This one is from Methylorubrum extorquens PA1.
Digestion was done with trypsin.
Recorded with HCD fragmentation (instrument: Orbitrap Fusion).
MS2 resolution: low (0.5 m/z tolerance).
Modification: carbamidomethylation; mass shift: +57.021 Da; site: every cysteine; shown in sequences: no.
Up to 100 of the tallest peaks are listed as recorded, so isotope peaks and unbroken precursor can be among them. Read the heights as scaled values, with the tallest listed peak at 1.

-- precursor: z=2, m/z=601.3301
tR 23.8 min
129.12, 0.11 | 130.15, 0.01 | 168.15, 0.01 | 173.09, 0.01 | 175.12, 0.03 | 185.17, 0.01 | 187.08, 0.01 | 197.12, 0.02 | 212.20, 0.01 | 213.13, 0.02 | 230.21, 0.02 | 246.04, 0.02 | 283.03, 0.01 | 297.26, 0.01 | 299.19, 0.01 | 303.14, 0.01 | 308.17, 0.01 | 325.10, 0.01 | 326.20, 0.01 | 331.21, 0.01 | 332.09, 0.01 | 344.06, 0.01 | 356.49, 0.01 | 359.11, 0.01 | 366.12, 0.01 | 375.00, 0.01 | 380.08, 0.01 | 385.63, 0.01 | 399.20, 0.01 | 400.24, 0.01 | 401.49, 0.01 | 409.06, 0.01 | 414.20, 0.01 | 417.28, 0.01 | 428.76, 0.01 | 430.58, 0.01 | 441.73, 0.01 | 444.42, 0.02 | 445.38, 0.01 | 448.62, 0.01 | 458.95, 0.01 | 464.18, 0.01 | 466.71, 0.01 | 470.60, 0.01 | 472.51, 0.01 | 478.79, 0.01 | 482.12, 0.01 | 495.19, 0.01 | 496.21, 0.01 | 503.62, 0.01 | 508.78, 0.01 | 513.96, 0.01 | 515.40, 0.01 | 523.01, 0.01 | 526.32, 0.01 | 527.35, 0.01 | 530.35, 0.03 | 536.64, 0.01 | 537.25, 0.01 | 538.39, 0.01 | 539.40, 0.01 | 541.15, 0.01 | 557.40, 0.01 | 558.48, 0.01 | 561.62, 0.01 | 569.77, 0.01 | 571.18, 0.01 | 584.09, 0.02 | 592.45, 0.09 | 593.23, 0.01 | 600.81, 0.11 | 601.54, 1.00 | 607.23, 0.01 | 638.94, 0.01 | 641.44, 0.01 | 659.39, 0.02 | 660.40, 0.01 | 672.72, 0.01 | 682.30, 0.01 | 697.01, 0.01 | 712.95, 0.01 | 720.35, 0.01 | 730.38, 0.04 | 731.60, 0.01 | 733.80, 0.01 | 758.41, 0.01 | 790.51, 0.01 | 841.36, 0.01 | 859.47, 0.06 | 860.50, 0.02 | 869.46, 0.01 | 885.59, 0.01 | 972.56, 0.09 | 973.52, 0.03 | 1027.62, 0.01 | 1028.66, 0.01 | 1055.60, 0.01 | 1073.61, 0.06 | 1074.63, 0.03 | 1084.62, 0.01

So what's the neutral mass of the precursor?
Computed: 1200.646 Da. Method: (m/z − 1.00728) × 2.

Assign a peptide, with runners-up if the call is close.
KTLEAELNQR
How sure: 99%
Runners-up: none

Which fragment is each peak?
y1 175.12, y2 303.14, y3 417.28, y4 530.35, y5 659.39, y6 730.38, y7 859.47, y8 972.56, y9 1073.61, b2 230.21, b9 1027.62, y3-H2O 399.20, y3-NH3 400.24, y5-H2O 641.44, y7-H2O 841.36, y9-H2O 1055.60, b2-H2O 212.20, b2-NH3 213.13, b3-NH3 326.20, b5-NH3 526.32, a4 444.42, a5 515.40, p-H2O²⁺ 592.45, y5 M+1 660.40, y7 M+1 860.50, y8 M+1 973.52, y9 M+1 1074.63

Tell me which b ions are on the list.
b2 and b9.

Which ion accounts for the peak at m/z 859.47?
m/z 859.47 represents y7, namely the last 7 residues (EAELNQR), charge 1+.

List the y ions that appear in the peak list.
y1, y2, y3, y4, y5, y6, y7, y8 and y9.

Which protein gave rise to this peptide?
ATP synthase subunit b 2 (atpF2, A9VYW8), residues 137 to 146.